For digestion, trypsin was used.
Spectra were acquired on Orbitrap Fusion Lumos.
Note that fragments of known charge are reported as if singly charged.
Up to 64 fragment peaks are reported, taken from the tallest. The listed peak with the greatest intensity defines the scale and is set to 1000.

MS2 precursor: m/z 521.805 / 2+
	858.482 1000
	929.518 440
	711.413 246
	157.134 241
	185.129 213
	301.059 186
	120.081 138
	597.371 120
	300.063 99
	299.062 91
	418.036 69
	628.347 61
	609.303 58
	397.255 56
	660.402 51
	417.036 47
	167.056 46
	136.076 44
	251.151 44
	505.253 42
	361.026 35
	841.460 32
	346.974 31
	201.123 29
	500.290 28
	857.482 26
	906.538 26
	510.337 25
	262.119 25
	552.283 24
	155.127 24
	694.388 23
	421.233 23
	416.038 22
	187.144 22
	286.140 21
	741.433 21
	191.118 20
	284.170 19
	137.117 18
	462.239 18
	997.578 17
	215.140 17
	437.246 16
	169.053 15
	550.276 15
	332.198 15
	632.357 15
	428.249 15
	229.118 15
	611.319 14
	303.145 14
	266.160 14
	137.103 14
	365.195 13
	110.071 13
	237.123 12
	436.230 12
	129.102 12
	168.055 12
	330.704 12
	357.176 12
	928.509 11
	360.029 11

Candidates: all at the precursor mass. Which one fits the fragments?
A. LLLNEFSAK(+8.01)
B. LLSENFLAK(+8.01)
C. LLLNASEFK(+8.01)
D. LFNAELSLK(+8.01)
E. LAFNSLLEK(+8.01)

Candidate E.

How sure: 0.99
Annotation: 155.13 = y1 +K(+8.01), 284.17 = y2 +E, 397.26 = y3 +L, 510.34 = y4 +L, 597.37 = y5 +S, 711.41 = y6 +N, 858.48 = y7 +F, 929.52 = y8 +A, 185.13 = b2 +LA, 332.20 = b3 +F, 137.12 = y1-H2O, 266.16 = y2-H2O, 694.39 = y6-NH3, 841.46 = y7-NH3, 421.23 = y7-NH3++, 628.35 = b6-H2O, 741.43 = b7-H2O, 157.13 = a2, 201.12 = internal SL, 262.12 = internal FN, 428.25 = internal NSLL, 120.08 = imm(F)